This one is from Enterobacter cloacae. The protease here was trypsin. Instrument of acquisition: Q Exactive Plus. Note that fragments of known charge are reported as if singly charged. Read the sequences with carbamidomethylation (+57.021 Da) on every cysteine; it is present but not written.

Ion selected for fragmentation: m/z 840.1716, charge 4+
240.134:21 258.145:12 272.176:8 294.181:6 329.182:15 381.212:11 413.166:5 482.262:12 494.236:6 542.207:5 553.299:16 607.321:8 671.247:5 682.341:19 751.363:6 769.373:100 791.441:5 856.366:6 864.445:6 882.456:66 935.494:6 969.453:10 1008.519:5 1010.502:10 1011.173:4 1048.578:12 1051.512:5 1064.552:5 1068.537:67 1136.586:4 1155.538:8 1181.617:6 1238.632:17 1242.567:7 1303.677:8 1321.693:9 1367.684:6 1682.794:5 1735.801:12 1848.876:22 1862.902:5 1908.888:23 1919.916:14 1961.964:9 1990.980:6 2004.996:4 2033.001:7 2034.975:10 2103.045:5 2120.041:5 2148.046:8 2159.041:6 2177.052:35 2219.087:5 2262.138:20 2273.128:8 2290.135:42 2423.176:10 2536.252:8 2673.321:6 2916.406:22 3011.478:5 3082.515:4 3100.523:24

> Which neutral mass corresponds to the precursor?
3356.657 Da. Working: subtract the proton mass 1.00728 from the m/z, then multiply by 4.

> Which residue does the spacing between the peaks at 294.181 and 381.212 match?
The separation is 87.031, consistent with serine (S) at residue mass 87.032.

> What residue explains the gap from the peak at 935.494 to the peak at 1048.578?
Taking the difference yields 113.084, in agreement with leucine or isoleucine (L/I), residue mass 113.084.

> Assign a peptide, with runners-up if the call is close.
ASVALN[Deamidated]GAHLLSWKPEGEEEGLWLSEATSFK (confidence 0.95)

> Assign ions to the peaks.
769.373 y7, 1068.537 y9, 882.456 y8, 2290.135 b22, 2177.052 b21, 3100.523 y28, 1908.888 y17, 2916.406 y26, 240.134 b3-H2O, 2262.138 a22, 682.341 y6, 1238.632 y11, 553.299 y5, 329.182 b4, 258.145 b3, 482.262 y4, 1048.578 b11, 381.212 y3, 1010.502 y27+++, 2423.176 y21, 1321.693 b13, 1303.677 b13-H2O, 2536.252 y22, 294.181 y2, 2159.041 b21-H2O, 1990.980 b19, 935.494 b10, 751.363 y7-H2O, 1181.617 y10, 864.445 y8-H2O, 2673.321 y23, 1367.684 y12, 3011.478 y27-H2O, 2120.041 b20, 413.166 internal-PEGE, 1682.794 y15, 1051.512 y9-NH3, 542.207 internal-PEGEE, 3082.515 y28-H2O

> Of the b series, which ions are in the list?
b3, b4, b10, b11, b13, b19, b20, b21 and b22.

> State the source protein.
Putative glucose-6-phosphate 1-epimerase (TUM16652_01370, A0ABD0BJ04), residues 38 to 68; it is shared, with other genes numbering 1.